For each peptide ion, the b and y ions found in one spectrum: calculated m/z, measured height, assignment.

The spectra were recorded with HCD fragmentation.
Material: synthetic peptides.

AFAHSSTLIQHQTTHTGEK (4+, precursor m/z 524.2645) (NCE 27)
147.113[13] (y1)
219.113[26] (b2)
427.209[13] (b4)
434.225[17] (y4)
519.752[100] (y9^2)
556.616[9] (y15^3)
571.283[9] (y5)
583.781[17] (y10^2)
602.303[43] (y16^3)
625.982[52] (y17^3)
640.323[39] (y11^2)
649.982[17] (b18^3)
672.331[9] (y6)
675.005[13] (y18^3)
696.865[13] (y12^2)
702.321[17] (b7)
747.389[9] (y13^2)
762.384[9] (b14^2)
773.379[13] (y7)
815.405[30] (b8)
834.421[22] (y15^2)
901.437[9] (y8)
1038.496[9] (y9)

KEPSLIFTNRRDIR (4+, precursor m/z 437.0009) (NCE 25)
288.203[7] (y2)
486.600[4] (b12^3)
496.620[100] (y12^3)
539.634[22] (y13^3)

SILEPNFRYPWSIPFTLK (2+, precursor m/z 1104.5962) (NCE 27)
147.113[6] (y1)
201.123[9] (b2)
260.197[8] (y2)
314.207[8] (b3)
361.245[12] (y3)
443.250[7] (b4)
605.366[100] (y5)
702.359[1] (b11^2)
718.450[4] (y6)
745.875[4] (b12^2)
802.417[3] (b13^2)
805.482[5] (y7)
850.943[2] (b14^2)
883.475[40] (y14^2)
947.996[6] (y15^2)
957.515[5] (b8)
975.001[3] (b16^2)
1004.538[13] (y16^2)
1031.543[2] (b17^2)
1088.614[7] (y9)
1120.579[6] (b9)
1251.677[2] (y10)
1403.711[6] (b11)
1407.778[2] (y11)
1490.743[6] (b12)
1603.827[65] (b13)
1765.942[9] (y14)
1847.948[3] (b15)
1894.985[2] (y15)
1948.996[2] (b16)

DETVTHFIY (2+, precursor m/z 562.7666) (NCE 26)
182.081[100] (y1)
245.077[61] (b2)
295.165[7] (y2)
342.153[3] (b6^2)
346.124[17] (b3)
415.688[6] (b7^2)
440.732[4] (y7^2)
442.234[2] (y3)
445.193[2] (b4)
472.230[2] (b8^2)
546.241[2] (b5)
579.293[7] (y4)
680.340[25] (y5)
683.299[16] (b6)
779.409[17] (y6)
830.368[73] (b7)
880.456[50] (y7)
943.452[72] (b8)

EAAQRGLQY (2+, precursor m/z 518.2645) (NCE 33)
182.081[100] (y1)
201.087[30] (b2)
272.124[7] (b3)
310.140[16] (y2)
363.698[3] (b7^2)
556.284[9] (b5)
613.305[12] (b6)
636.346[26] (y5)
726.389[65] (b7)
764.405[30] (y6)
835.442[84] (y7)
854.448[35] (b8)
906.479[12] (y8)

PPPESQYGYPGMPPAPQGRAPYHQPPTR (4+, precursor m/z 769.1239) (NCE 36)
175.119[15] (y1)
195.113[12] (b2)
356.186[4] (y9^3)
421.208[12] (b4)
470.272[32] (y4)
502.264[8] (y13^3)
508.240[4] (b5)
525.943[2] (y14^3)
558.294[3] (y15^3)
590.645[32] (y16^3)
598.331[5] (y5)
636.299[16] (b6)
640.336[4] (y11^2)
704.366[3] (y12^2)
735.390[4] (y6)
752.892[37] (y13^2)
788.411[17] (y14^2)
799.362[5] (b7)
836.937[84] (y15^2)
856.384[16] (b8)
885.463[100] (y16^2)
950.984[3] (y17^2)
979.494[17] (y18^2)
995.506[7] (y8)
1004.473[2] (b19^2)
1019.447[19] (b9)
1028.021[22] (y19^2)
1066.543[5] (y9)
1173.521[12] (b11)
1283.624[2] (y23^2)
1304.562[5] (b12)

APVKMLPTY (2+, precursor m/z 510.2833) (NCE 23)
169.097[17] (b2)
182.081[77] (y1)
268.166[7] (b3)
283.129[17] (y2)
369.223[23] (b7^2)
380.182[77] (y3)
396.261[4] (b4)
419.746[45] (b8^2)
426.238[1] (y7^2)
474.765[100] (y8^2)
493.266[6] (y4)
527.301[10] (b5)
624.306[1] (y5)
640.385[91] (b6)
737.438[11] (b7)
752.401[17] (y6)
838.486[76] (b8)
851.470[30] (y7)
948.522[6] (y8)

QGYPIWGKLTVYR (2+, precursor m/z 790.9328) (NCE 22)
175.119[10] (y1)
186.087[14] (b2)
338.182[8] (y2)
349.151[75] (b3)
437.251[3] (y3)
511.793[6] (y8^2)
538.298[8] (y4)
559.287[9] (b5)
616.861[100] (y10^2)
651.382[7] (y5)
698.393[18] (y11^2)
726.904[11] (y12^2)
745.367[10] (b6)
779.477[4] (y6)
836.499[33] (y7)
1022.578[34] (y8)
1135.662[6] (y9)
1232.715[75] (y10)

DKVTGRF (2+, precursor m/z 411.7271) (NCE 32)
166.086[14] (y1)
244.129[16] (b2)
329.188[7] (b6^2)
343.198[12] (b3)
354.214[6] (y6^2)
379.209[13] (y3)
480.257[88] (y4)
579.325[100] (y5)

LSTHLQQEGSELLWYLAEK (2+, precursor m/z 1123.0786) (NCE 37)
147.113[86] (y1)
276.155[48] (y2)
347.193[100] (y3)
439.230[94] (b4)
460.277[93] (y4)
552.314[89] (b5)
605.789[33] (b11^2)
623.340[60] (y5)
680.373[35] (b6)
808.431[31] (b7)
809.419[77] (y6)
937.474[37] (b8)
1081.527[25] (b10)
1210.570[54] (b11)
1323.654[63] (b12)
1436.738[45] (b13)
1437.726[29] (y12)

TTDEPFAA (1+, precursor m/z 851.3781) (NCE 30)
161.092[2] (y2)
203.103[10] (b2)
308.160[14] (y3)
318.130[15] (b3)
405.213[100] (y4)
447.172[17] (b4)
534.256[3] (y5)
544.225[7] (b5)
691.293[4] (b6)
762.330[7] (b7)